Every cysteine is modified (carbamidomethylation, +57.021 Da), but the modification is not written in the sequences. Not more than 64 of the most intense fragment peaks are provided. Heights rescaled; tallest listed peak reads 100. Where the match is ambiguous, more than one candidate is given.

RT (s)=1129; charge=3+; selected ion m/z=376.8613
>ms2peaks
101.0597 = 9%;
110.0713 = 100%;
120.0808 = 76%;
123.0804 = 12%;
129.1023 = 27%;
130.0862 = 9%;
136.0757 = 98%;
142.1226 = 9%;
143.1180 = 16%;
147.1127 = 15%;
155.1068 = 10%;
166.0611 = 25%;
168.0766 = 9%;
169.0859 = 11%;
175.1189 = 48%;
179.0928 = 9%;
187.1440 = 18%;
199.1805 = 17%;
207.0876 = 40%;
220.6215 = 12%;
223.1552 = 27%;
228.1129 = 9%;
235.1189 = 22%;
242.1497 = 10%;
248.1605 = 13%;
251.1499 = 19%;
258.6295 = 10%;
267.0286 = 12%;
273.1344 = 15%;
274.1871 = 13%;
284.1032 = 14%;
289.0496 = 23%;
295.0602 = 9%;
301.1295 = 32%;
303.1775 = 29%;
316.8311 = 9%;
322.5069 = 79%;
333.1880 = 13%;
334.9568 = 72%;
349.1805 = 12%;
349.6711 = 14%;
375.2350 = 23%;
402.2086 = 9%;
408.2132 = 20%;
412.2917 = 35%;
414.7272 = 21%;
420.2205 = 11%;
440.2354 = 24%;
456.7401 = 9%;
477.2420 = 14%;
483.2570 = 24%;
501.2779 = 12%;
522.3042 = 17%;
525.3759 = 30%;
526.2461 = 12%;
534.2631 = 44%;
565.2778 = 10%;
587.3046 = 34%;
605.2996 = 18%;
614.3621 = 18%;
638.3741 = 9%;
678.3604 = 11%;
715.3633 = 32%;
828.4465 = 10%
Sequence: YHIQFHQR (low, 50%) / YHLQFHQR (low, 50%)
Labelled peaks (first sequence):
110.0713 → imm. H
120.0808 → imm. F
136.0757 → imm. Y
175.1189 → y1
220.6215 → y3²⁺
273.1344 → a2
301.1295 → b2
303.1775 → y2
322.5069 → y7³⁺
349.6711 → y5-NH3²⁺
414.7272 → y6²⁺
440.2354 → y3
483.2570 → y7²⁺
587.3046 → y4
715.3633 → y5
828.4465 → y6

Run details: Protein digestion was performed with trypsin. How were the spectra acquired? On Orbitrap Exploris 480, using HCD.